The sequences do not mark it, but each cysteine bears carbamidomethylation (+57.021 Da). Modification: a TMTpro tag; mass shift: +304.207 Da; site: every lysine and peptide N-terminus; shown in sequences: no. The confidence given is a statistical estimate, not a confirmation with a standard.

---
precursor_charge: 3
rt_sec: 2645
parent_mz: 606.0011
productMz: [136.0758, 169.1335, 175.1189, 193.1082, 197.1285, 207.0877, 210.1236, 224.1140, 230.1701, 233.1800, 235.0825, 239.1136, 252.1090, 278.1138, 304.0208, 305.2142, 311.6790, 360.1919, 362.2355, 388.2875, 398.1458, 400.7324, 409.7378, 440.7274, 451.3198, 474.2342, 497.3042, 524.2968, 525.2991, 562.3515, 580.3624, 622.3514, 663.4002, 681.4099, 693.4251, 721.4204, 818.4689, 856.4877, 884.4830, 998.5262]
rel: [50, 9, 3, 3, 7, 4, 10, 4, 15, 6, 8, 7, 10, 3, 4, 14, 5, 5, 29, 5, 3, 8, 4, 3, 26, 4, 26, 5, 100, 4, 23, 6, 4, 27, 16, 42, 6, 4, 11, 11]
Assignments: 451.3198 (y1 +K); 580.3624 (y2 +E); 681.4099 (y3 +T); 818.4689 (y4 +H); 409.7378 (y4++); 362.2355 (b1 +G); 525.2991 (b2 +Y); 622.3514 (b3 +P); 721.4204 (b4 +V); 884.4830 (b5 +Y); 998.5262 (b6 +N); 562.3515 (y2-H2O); 663.4002 (y3-H2O); 400.7324 (y4-H2O++); 497.3042 (a2); 693.4251 (a4); 856.4877 (a5); 169.1335 (PV-CO internal); 197.1285 (PV internal); 224.1140 (NH-CO internal); 239.1136 (HT internal); 252.1090 (NH internal); 278.1138 (YN internal); 360.1919 (YPV internal); 474.2342 (PVYN internal); 136.0758 (Y immonium); 305.2142 (intact tag)
Suggested sequence: GYPVYNHTEK
Match confidence: 99%
Formula: C71[13C]14H128N16[15N]4O23
Calculated mass: 1814.9812 Da
Error: +0.1 ppm
Bonds covered: 9 of 9
Species: Rattus norvegicus
Order taken from the database: none

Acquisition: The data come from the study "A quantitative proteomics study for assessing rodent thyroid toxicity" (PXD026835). The analysed material came from Rattus norvegicus. The sample: strain: Wistar (RjHan:WI), male; material: liver; fraction: 2. The protein sample was treated with trypsin for digestion. Instrument and fragmentation method: Q Exactive HF, HCD.